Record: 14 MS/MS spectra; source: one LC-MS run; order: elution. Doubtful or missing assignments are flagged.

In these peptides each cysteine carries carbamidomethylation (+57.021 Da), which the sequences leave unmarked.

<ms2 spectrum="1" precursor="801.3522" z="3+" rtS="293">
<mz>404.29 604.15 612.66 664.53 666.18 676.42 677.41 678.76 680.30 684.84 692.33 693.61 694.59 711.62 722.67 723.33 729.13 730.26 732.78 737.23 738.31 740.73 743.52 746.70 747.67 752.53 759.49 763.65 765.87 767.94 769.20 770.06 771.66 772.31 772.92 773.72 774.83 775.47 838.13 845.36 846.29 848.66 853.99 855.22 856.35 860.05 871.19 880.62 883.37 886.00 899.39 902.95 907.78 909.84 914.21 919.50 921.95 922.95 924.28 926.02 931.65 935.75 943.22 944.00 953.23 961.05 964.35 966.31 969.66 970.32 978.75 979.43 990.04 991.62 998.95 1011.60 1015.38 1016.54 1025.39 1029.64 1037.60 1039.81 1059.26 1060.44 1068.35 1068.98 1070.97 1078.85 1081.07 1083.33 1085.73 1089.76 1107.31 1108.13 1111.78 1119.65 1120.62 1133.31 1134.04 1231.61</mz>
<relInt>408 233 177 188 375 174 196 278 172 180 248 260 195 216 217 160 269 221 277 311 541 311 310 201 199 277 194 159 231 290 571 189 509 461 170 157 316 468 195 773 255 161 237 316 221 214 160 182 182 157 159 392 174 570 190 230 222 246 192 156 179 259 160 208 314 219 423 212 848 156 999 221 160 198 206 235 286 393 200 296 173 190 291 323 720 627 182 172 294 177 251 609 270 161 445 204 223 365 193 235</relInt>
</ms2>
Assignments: 404.29 [y4], 1016.54 [y10], 845.36 [y16^2], 909.84 [y17^2 +E], 953.23 [y18^2 +S], 1089.76 [y20^2 +SW], 1133.31 [y21^2 +S], 737.23 [b13^2]
Best hit: HSSWSEGEEHGYSSGHSR[+0.9840]GTVK, likely, 80%
Precursor neutral mass: 2401.035 Da

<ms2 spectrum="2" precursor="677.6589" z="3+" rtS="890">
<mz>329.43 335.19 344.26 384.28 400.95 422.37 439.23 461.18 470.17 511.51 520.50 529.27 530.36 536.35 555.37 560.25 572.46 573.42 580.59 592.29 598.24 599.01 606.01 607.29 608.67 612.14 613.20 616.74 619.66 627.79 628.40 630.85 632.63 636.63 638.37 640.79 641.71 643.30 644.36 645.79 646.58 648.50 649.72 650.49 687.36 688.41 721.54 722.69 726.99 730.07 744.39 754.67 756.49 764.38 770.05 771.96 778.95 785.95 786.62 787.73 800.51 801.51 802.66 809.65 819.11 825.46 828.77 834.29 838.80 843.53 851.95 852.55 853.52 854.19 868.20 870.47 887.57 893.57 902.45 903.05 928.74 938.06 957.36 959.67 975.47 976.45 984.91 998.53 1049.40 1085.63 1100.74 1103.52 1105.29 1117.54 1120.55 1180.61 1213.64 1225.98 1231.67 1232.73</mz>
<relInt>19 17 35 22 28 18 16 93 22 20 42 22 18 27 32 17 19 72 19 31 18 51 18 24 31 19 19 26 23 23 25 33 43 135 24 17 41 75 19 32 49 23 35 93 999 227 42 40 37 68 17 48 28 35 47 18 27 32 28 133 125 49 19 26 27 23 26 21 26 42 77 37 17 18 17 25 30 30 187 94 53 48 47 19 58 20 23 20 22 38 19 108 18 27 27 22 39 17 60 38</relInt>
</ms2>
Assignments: 461.18 [y4], 687.36 [y6 +PE], 800.51 [y7 +I], 928.74 [y8 +K], 636.63 [y11^2 +SEQ], 730.07 [y13^2 +EG], 787.73 [y14^2 +D], 902.45 [y16^2 +TE], 938.06 [y17^2 +A], 975.47 [b9], 1103.52 [b10 +Q], 1231.67 [b11 +K], 688.41 [y6 iso1], 801.51 [y7 iso1], 976.45 [b9 iso1], 1232.73 [b11 iso1]
Best hit: [+27.9949]-KATEDEGSEQKIPEATNR, likely, 75% / K[+27.9949]ATEDEGSEQKIPEATNR, unlikely, 15%
Precursor neutral mass: 2029.955 Da

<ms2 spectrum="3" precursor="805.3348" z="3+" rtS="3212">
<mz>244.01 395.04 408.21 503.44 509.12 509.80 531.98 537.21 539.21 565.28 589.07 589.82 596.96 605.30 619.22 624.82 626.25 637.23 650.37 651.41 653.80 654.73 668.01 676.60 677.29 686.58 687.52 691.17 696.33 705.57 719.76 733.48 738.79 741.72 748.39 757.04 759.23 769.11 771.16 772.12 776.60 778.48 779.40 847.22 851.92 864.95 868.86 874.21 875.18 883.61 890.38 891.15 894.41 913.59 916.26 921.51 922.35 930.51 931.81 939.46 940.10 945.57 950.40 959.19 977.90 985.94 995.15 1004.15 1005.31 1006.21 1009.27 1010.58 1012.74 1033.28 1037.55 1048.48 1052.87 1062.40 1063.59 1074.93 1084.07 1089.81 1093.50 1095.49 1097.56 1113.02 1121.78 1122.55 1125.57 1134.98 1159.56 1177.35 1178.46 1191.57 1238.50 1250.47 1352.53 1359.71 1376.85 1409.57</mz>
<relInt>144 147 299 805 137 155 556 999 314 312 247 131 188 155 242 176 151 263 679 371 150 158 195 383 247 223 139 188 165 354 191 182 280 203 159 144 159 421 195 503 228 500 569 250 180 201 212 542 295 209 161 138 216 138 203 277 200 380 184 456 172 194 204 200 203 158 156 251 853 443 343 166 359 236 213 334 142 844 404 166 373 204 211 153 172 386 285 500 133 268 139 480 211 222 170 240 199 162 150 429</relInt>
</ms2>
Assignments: 408.21 [y3 +CTK], 537.21 [y4 +E], 650.37 [y5 +I], 779.40 [y6 +E], 1005.31 [y8 +PE], 503.44 [y8^2], 1062.40 [y9 +G], 531.98 [y9^2], 1177.35 [y10 +D], 771.16 [y13^2 +YSL], 565.28 [b5], 874.21 [b8 +HDG], 619.22 [b11^2 +YSL], 1352.53 [b12 +D], 676.60 [b12^2], 1409.57 [b13 +G], 705.57 [b13^2], 939.46 [b17^2], 1004.15 [b18^2 +E], 1084.07 [b19^2 +C], 890.38 [y7-H2O], 696.33 [b13-H2O^2], 930.51 [b17-H2O^2], 1125.57 [b20-H2O^2], 651.41 [y5 iso1], 875.18 [b8 iso1], 1006.21 [y8 iso1], 1063.59 [y9 iso1], 1178.46 [y10 iso1]
Best hit: [+27.9949]-ATFGCHDGYSLDGPEEIECTK, likely, 75% / AT[+27.9949]FGCHDGYSLDGPEEIECTK, unlikely, 5% / ATFGCHDGYS[+27.9949]LDGPEEIECTK, unlikely, 5%
Precursor neutral mass: 2412.983 Da

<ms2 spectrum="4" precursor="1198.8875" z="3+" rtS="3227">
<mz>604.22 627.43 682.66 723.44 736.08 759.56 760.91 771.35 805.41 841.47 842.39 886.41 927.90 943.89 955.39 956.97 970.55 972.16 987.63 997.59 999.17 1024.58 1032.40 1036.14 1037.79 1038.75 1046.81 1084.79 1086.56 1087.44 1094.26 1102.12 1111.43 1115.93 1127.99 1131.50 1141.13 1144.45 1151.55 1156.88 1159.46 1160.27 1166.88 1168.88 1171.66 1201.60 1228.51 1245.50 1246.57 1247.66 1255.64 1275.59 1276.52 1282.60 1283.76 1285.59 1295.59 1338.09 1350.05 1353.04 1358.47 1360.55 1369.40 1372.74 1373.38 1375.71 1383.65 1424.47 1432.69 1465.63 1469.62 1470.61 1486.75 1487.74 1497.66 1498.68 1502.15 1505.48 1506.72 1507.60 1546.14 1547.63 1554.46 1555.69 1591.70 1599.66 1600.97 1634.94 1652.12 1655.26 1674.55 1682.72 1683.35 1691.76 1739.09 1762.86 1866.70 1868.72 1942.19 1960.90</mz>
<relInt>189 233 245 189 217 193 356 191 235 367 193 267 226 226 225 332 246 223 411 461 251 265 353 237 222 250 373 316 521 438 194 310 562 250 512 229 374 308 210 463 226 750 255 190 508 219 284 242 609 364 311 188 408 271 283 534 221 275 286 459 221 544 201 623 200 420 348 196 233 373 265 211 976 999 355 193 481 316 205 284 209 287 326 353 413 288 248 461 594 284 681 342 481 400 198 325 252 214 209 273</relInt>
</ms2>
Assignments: 841.47 [y7], 1171.66 [y10 +GCI], 1285.59 [y11 +N], 1372.74 [y12 +S], 1486.75 [y13 +N], 972.16 [y17^2], 1432.69 [y24^2], 1554.46 [y26^2 +DK], 1127.99 [y28^3 +NC], 987.63 [b8], 1086.56 [b9 +V], 1246.57 [b10 +C], 1375.71 [b11 +E], 1111.43 [b18^2], 1555.69 [b26^2], 723.44 [y6-NH3], 970.55 [b8-NH3], 1228.51 [b10-H2O], 842.39 [y7 iso1], 1087.44 [b9 iso1], 1247.66 [b10 iso1]
Best hit: VLNCDKQEVCEEFSQQLNSNGCITQQVHTK with an M+1 precursor, likely, 80% / VLNCDKQEVCEEFSQQLNSN[+0.9840]GCITQQVHTK, unlikely, 10%
Precursor neutral mass: 3593.641 Da (M+1 peak)

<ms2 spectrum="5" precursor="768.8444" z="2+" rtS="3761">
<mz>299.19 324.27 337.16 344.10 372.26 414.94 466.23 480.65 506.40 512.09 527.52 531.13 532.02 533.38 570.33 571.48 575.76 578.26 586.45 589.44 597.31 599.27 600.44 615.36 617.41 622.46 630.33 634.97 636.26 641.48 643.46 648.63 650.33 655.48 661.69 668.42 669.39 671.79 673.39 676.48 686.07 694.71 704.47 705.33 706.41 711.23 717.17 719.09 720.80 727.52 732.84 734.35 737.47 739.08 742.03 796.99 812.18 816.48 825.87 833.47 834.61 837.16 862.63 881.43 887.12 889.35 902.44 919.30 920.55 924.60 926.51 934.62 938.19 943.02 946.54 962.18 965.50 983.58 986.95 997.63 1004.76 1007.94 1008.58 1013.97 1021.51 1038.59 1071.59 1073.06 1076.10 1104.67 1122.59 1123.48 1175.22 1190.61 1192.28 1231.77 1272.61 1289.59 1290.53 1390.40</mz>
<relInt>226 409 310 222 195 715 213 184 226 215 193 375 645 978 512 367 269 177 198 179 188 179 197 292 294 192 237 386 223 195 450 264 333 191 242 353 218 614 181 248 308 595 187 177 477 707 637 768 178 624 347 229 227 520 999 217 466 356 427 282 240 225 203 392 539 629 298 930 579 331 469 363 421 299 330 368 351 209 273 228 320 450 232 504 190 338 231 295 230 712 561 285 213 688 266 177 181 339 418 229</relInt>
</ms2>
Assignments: 533.38 [y4], 648.63 [y5 +D], 833.47 [y7 +NA], 920.55 [y8 +S], 1122.59 [y10 +DS], 597.31 [y11^2 +A], 344.10 [b3 +[+27.9949]-VSE], 617.41 [b6 +ADS], 704.47 [b7 +S], 889.35 [b9 +NA], 1190.61 [b11 +DW], 1289.59 [b12 +V], 630.33 [y5-H2O], 599.27 [b6-H2O], 1272.61 [b12-NH3], 589.44 [a6], 1123.48 [y10 iso1]
Best hit: [+27.9949]-VSEADSSNADWVTK, probable, 85%
Monoisotopic mass: 1535.6740 Da
Error: +0.2 ppm
Precursor neutral mass: 1535.674 Da

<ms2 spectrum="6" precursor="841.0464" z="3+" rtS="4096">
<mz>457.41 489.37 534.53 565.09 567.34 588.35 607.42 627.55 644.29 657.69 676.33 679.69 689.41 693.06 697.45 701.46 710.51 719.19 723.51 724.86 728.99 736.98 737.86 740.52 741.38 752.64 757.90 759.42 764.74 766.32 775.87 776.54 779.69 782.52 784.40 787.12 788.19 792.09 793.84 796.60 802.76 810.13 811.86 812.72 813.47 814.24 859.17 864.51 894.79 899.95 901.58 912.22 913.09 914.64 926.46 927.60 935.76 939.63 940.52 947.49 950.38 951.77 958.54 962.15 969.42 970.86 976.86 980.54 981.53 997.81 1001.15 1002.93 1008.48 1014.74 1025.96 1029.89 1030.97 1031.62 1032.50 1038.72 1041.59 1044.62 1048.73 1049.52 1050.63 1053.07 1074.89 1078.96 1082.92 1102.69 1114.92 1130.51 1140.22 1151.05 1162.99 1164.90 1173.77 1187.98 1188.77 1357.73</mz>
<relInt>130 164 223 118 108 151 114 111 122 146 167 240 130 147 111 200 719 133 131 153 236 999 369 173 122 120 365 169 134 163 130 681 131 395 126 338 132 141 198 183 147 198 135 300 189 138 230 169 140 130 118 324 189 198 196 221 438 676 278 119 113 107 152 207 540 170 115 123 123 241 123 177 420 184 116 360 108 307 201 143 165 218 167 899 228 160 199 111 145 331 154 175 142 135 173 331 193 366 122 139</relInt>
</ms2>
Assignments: 489.37 [y4], 689.41 [y6 +TV], 776.54 [y7 +S], 939.63 [y8 +Y], 1102.69 [y9 +Y], 1173.77 [y10 +A], 736.98 [y12^2 +PW[+15.9949]], 1049.52 [b11], 710.51 [b14^2 +PW[+15.9949]A], 792.09 [b15^2 +Y], 1187.98 [b22^2], 1074.89 [y18^2 or b20^2], 940.52 [y8 iso1], 1050.63 [b11 iso1]
Best hit: SGAGTEDSACIPW[+15.9949]AYYSTVDQVK, likely, 65% / SGAGTEDSACIP[+15.9949]WAYYSTVDQVK, unlikely, 10%
Precursor neutral mass: 2520.117 Da

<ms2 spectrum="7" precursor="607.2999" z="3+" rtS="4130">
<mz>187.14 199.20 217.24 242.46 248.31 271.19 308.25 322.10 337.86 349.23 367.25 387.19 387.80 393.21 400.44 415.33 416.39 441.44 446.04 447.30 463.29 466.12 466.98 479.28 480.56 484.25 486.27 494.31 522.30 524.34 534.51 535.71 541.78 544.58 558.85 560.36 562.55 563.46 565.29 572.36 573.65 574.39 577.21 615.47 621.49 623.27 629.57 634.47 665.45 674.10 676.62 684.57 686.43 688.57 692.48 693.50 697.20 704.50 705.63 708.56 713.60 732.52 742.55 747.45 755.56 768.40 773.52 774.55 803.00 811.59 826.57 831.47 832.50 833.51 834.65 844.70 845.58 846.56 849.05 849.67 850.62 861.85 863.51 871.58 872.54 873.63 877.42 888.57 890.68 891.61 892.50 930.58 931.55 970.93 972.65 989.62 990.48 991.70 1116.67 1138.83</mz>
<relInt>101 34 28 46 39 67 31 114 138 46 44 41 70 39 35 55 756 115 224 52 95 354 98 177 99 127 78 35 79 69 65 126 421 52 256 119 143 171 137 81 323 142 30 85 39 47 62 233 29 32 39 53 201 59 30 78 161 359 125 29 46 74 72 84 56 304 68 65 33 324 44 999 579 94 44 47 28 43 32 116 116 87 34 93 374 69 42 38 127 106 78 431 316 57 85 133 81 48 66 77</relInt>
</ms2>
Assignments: 563.46 [y5], 634.47 [y6 +A], 831.47 [y9 +GT[-18.0106]G], 416.39 [y9^2], 930.58 [y10 +V], 466.12 [y10^2], 1116.67 [y11 +W], 558.85 [y11^2], 615.47 [y12^2 +L], 697.20 [y13^2 +Y], 732.52 [y14^2 +A], 811.59 [y16^2 +SA], 199.20 [b2 +TP], 704.50 [b7], 890.68 [b8 +W], 446.04 [b8^2], 989.62 [b9 +V], 565.29 [b11^2 +GT[-18.0106]], 629.57 [b13^2 +GA], 686.43 [b7-H2O], 872.54 [b8-H2O], 705.63 [b7 iso1], 832.50 [y9 iso1], 873.63 [b8-H2O iso1], 931.55 [y10 iso1], 990.48 [b9 iso1]
Best hit: TPSAAYLWVGT[-18.0106]GASEAEK, probable, 90%
Monoisotopic mass: 1818.8788 Da
Error: -0.5 ppm
Precursor neutral mass: 1818.878 Da

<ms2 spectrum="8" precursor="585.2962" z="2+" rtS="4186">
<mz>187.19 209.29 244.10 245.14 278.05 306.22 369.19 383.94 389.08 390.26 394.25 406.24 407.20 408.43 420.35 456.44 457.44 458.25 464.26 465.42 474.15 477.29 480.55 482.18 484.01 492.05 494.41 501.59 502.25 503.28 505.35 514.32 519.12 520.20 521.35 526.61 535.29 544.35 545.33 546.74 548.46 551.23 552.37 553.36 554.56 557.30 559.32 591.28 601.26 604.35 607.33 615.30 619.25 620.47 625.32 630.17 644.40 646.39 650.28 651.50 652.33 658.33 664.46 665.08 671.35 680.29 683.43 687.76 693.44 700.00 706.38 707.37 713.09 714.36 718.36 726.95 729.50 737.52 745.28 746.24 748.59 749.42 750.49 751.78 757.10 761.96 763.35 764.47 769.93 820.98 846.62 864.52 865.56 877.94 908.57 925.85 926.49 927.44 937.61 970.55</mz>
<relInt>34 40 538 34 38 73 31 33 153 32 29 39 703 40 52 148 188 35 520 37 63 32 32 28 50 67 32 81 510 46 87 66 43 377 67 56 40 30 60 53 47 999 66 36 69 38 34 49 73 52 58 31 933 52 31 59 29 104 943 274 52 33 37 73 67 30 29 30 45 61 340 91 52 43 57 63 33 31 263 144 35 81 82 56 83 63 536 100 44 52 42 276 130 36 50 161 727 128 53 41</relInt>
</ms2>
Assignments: 244.10 [y2 +PK], 407.20 [y3 +Y], 464.26 [y4 +G], 551.23 [y5 +S], 650.28 [y6 +V], 864.52 [y8 +TL], 520.20 [b5], 619.25 [b6 +V], 706.38 [b7 +S], 926.49 [b9 +GY], 505.35 [y9-H2O^2], 389.08 [b4-H2O], 502.25 [b5-H2O], 601.26 [b6-H2O], 745.28 [b8-H2O], 278.05 [a3], 763.35 [y7 or b8], 465.42 [y4 iso1], 503.28 [b5-H2O iso1], 521.35 [b5 iso1], 552.37 [y5 iso1], 707.37 [b7 iso1], 746.24 [b8-H2O iso1], 865.56 [y8 iso1], 927.44 [b9 iso1]
Best hit: [+27.9949]-GGYTLVSGYPK, probable, 90%
Monoisotopic mass: 1168.5764 Da
Error: +1.2 ppm
Precursor neutral mass: 1168.578 Da

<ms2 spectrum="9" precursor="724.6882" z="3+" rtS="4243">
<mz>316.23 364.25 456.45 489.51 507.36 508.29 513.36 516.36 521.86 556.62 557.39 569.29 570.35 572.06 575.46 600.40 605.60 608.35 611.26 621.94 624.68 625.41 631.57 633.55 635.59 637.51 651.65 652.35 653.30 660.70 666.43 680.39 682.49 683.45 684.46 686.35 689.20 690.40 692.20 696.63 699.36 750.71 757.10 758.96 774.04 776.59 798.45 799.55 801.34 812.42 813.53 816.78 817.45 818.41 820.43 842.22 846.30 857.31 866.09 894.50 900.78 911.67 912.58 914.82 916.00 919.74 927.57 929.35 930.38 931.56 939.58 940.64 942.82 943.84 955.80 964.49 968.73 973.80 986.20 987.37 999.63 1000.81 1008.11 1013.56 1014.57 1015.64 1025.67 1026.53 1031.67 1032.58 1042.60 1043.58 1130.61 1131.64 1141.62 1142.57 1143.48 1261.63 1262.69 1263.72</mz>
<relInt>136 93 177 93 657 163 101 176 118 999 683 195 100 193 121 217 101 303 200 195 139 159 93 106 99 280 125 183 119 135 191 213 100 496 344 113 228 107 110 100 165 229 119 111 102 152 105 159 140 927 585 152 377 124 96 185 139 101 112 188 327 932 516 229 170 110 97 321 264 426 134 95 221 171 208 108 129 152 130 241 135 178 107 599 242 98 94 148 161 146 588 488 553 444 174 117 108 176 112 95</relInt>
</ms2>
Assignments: none made
Best hit: no confident match
Precursor neutral mass: 2171.043 Da

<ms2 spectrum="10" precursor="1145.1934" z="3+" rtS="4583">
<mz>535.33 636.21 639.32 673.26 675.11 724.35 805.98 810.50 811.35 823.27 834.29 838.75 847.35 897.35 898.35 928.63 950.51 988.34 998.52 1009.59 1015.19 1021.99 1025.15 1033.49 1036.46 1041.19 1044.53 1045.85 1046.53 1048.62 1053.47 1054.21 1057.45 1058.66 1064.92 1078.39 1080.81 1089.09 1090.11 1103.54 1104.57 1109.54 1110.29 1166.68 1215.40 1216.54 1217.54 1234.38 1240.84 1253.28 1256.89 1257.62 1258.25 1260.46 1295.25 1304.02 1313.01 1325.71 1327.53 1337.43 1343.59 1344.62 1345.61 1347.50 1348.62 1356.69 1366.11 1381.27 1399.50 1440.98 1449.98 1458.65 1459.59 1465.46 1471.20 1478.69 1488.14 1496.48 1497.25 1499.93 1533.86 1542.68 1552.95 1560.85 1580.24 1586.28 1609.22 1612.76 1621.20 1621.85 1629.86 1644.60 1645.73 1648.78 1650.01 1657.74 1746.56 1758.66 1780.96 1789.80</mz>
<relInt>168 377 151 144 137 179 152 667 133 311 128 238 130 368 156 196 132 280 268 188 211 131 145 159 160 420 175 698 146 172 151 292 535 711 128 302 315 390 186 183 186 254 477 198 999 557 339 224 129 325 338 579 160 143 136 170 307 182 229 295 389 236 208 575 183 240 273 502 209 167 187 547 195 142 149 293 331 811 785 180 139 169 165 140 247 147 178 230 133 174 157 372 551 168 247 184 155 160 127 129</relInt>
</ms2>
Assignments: 535.33 [y4], 636.21 [y5 +T], 810.50 [y7 +SS], 897.35 [y8 +S], 1057.45 [y9 +C], 1215.40 [y11 +AS], 1343.59 [y12 +Q], 1458.65 [y13 +D], 1644.60 [y14 +W], 1089.09 [y19^2], 1253.28 [y23^2], 1496.48 [y27^2], 1078.39 [y29^3 +LQ], 1256.89 [b12], 1560.85 [b15 +CSG], 838.75 [b16^2 +D], 988.34 [b18^2 +IW], 1045.85 [b19^2 +D], 1109.54 [b20^2 +Q], 1449.98 [b27^2], 1580.24 [b29^2 +TC], 1629.86 [b30^2 +V], 811.35 [y7 iso1], 898.35 [y8 iso1], 1216.54 [y11 iso1], 1344.62 [y12 iso1], 1459.59 [y13 iso1]
Best hit: SLLQPNKFGGTICSGDIWDQASCSSSTTCVR with an M+1 precursor, probable, 85%
Monoisotopic mass: 3431.5544 Da
Precursor neutral mass: 3432.558 Da (M+1 peak)

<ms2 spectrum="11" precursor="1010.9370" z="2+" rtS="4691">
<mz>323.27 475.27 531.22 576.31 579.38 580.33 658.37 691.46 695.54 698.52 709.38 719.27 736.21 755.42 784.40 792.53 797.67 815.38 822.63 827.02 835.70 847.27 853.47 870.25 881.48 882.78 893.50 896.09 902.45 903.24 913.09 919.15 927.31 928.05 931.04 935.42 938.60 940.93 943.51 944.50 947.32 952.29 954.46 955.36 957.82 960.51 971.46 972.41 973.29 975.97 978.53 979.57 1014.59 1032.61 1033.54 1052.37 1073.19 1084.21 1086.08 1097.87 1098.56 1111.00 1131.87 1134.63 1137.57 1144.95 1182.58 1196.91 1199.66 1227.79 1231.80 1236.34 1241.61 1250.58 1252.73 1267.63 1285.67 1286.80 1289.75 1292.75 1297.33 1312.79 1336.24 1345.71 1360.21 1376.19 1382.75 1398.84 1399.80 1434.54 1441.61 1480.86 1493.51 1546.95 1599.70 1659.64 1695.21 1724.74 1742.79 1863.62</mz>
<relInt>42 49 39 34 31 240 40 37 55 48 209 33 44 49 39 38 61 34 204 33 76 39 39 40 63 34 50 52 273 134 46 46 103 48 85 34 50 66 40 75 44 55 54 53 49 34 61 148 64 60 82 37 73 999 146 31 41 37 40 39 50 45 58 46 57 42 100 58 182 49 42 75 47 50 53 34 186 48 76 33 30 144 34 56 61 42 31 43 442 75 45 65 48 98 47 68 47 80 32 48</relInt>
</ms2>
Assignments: 580.33 [y5], 709.38 [y6 +E], 822.63 [y7 +L], 1032.61 [y9 +PI], 1285.67 [y12 +N[-17.0265]GV], 1399.80 [y13 +N], 1546.95 [y14 +F], 902.45 [y16^2 +PC], 931.04 [y17^2 +G], 475.27 [b4], 1199.66 [b11], 1312.79 [b12 +L], 1014.59 [y9-H2O], 1382.75 [y13-NH3], 719.27 [b6-NH3], 815.38 [b7-H2O], 971.46 [b9-H2O], 972.41 [b9-NH3], 1182.58 [b11-NH3], 973.29 [b9-NH3 iso1], 1033.54 [y9 iso1], 1286.80 [y12 iso1]
Best hit: CGPCFNN[-17.0265]GVPILEGTSCR, likely, 75%
Precursor neutral mass: 2019.859 Da

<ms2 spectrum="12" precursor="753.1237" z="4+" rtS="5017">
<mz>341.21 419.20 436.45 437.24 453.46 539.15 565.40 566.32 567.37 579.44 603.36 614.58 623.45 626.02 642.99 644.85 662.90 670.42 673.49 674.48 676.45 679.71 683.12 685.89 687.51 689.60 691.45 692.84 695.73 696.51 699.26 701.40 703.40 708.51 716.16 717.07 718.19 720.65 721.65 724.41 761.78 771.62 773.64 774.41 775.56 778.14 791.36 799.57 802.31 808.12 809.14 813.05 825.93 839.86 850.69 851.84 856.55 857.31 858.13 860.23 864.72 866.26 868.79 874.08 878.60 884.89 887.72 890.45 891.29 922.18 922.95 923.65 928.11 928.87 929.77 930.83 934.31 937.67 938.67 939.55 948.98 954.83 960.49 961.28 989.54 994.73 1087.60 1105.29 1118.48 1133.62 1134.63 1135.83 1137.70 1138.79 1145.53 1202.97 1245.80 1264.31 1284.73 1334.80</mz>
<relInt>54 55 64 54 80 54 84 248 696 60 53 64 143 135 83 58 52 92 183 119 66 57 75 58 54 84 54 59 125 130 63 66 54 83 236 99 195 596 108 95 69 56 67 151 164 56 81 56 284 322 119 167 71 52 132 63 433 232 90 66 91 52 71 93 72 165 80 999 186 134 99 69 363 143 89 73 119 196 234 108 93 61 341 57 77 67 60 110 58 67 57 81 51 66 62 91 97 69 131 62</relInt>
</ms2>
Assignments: 673.49 [y6], 774.41 [y7 +T], 937.67 [y8 +Y], 1133.62 [y10 +PV], 567.37 [y10^2], 808.12 [y14^2], 864.72 [y15^2 +I], 626.02 [y16^3 +F], 1202.97 [y21^2], 802.31 [y21^3], 856.55 [y22^3 +Y], 1334.80 [y23^2 +T], 890.45 [y23^3], 928.11 [y24^3 +I], 960.49 [y25^3 +P], 703.40 [b6-H2O], 850.69 [b22^3 or y22-H2O^3], 1134.63 [y10 iso1]
Best hit: MPITYDN[-17.0265]GFLFIHTDKPVYTPDQSVK, likely, 65%
Precursor neutral mass: 3008.466 Da

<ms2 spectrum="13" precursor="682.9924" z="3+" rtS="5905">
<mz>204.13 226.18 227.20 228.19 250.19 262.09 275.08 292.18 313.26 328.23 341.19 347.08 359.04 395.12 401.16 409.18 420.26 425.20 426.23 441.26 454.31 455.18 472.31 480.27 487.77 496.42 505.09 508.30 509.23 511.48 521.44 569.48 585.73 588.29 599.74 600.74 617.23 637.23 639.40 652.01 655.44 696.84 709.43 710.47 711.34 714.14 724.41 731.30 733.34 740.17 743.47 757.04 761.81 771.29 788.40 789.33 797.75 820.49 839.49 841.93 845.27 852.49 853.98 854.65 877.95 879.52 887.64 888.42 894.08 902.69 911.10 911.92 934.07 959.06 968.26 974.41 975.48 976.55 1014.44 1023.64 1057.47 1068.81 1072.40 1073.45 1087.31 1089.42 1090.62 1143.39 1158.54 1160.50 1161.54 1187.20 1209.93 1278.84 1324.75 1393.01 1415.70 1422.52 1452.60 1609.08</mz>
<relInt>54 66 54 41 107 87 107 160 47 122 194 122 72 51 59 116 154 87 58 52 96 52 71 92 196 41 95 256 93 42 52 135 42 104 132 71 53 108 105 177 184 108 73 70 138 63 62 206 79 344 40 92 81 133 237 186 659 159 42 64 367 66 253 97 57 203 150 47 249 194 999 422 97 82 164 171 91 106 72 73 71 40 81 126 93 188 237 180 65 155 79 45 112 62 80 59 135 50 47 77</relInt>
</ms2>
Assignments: 262.09 [y2 +SR], 409.18 [y3 +F], 508.30 [y4 +V], 655.44 [y5 +F], 328.23 [y5^2], 724.41 [y6 +S[-18.0106]], 974.41 [y8 +SY], 487.77 [y8^2], 1089.42 [y9 +D], 711.34 [y12^2 +TCA], 740.17 [y13^2 +G], 797.75 [y14^2 +D], 853.98 [y15^2 +L], 911.10 [y16^2 +N], 341.19 [b3 +LLN], 454.31 [b4 +L], 1073.45 [b10], 696.84 [b13^2 +SYS[-18.0106]], 637.23 [y5-H2O], 1072.40 [y9-NH3], 788.40 [y14-H2O^2], 709.43 [b7-H2O], 313.26 [a3], 845.27 [y15-H2O^2 or y15-NH3^2], 1160.50 [y10 or b11], 509.23 [y4 iso1], 975.48 [y8 iso1]
Best hit: LLNLDGTCADSYS[-18.0106]FVFSR, possible, 55% / LLNLDGTCADS[-18.0106]YSFVFSR, unlikely, 30%
Precursor neutral mass: 2045.955 Da

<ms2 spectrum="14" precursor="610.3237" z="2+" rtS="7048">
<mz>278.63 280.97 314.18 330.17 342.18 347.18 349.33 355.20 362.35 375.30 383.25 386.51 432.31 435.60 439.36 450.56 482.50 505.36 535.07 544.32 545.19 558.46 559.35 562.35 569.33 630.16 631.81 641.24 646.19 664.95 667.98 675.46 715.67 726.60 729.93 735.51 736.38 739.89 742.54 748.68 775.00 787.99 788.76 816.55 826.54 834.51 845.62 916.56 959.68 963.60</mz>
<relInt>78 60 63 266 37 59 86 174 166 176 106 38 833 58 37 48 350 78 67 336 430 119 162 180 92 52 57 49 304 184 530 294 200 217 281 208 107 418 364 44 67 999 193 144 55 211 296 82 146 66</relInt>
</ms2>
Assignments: 375.30 [y3 +PMK], 432.31 [y4 +G], 545.19 [y5 +I], 715.67 [y7 +GL], 816.55 [y8 +T], 963.60 [y9 +F], 482.50 [y9^2], 505.36 [b4], 562.35 [b5 +G], 675.46 [b6 +L], 845.62 [b8 +IG], 544.32 [b5-H2O]
Best hit: [+27.9949]-DIFTGLIGPMK, probable, 85%
Monoisotopic mass: 1218.6318 Da
Error: +0.8 ppm
Precursor neutral mass: 1218.633 Da

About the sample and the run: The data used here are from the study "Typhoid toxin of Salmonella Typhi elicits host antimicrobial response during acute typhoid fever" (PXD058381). The sample comes from Homo sapiens. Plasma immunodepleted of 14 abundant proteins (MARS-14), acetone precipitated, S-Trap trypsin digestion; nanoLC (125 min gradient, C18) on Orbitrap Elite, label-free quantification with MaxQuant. Recorded for this sample: material: blood plasma, immunodepleted of 14 abundant proteins. Protein digestion was performed with trypsin. Fragmentation was carried out by CID, with LTQ Orbitrap Elite as the instrument. Fragment tolerance: 0.5 m/z.